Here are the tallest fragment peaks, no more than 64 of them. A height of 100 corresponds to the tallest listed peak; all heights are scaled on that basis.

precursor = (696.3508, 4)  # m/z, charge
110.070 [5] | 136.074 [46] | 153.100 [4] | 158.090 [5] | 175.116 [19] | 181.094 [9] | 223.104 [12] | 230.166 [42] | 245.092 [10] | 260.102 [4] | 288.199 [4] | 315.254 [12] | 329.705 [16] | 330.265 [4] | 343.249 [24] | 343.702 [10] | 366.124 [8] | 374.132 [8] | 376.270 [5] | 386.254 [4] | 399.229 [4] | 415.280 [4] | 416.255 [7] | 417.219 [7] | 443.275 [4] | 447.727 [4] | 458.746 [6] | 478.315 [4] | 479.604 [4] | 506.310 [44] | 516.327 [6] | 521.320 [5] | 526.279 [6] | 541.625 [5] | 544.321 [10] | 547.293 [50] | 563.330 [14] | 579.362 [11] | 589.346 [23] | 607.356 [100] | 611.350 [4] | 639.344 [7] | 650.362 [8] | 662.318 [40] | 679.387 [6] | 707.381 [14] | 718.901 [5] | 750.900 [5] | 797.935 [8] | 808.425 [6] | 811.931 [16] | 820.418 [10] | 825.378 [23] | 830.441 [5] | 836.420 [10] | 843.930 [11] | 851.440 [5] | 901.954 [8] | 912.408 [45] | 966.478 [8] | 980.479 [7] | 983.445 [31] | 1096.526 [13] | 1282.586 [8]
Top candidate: (+229.16)-IYTPM(+15.99)EYK(+229.16)GELASYDMQLR [firm]
Modifications: a TMT 6/10/11-plex tag on the N-terminus, oxidation on M5 and a TMT 6/10/11-plex tag on K8
Chemical formula: C119[13C]8H198N26[15N]2O37S2
Backbone bonds with an ion: 16 of 18
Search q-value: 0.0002
Source protein: Isocitrate dehydrogenase [NAD] subunit, mitochondrial (Idh3b, Q91VA7)
Neutral mass: 2781.374 Da
Assignments:
m/z 607.356: b3
m/z 547.293: y4
m/z 136.074: imm Y
m/z 912.408: y7
m/z 506.310: b2
m/z 230.166: intact tag
m/z 662.318: y5
m/z 983.445: y8
m/z 343.249: b1
m/z 825.378: y6
m/z 589.346: b3-18
m/z 175.116: y1
m/z 707.381: internal EYK(+229.16)G
m/z 1096.526: y9
m/z 315.254: a1
m/z 843.930: b10^2+
m/z 579.362: a3
m/z 245.092: internal PM(+15.99)
m/z 820.418: y12^2+
m/z 544.321: internal K(+229.16)GE
m/z 366.124: internal SYD
m/z 650.362: internal EYK(+229.16)
m/z 901.954: y13^2+
m/z 966.478: y14^2+
m/z 1282.586: y11
m/z 374.132: internal PM(+15.99)E
m/z 980.479: b6
m/z 416.255: y3
m/z 521.320: internal YK(+229.16)
m/z 851.440: b5
m/z 158.090: y1-17
m/z 750.900: b8^2+
m/z 260.102: internal MQ
m/z 288.199: y2
m/z 399.229: y3-17
m/z 415.280: internal K(+229.16)G
m/z 478.315: a2

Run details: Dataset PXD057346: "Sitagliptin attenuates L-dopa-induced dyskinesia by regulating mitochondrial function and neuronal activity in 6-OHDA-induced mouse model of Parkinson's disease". Sampled organism(s): Mus musculus. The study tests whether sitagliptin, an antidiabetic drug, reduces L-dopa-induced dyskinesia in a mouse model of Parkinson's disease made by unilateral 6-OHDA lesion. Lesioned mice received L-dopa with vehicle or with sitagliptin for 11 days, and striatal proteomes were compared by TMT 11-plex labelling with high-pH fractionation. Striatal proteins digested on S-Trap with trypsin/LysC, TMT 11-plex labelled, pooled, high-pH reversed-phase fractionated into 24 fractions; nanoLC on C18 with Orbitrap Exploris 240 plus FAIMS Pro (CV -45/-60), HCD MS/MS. Recorded for this sample: run type: fraction series; material: striatum; mixed conditions: vehicle + L-dopa and sitagliptin + L-dopa; fraction: fraction 07. Enzymatic digestion was performed using trypsin. The instrument was Orbitrap Exploris 240, and the fragmentation method was HCD.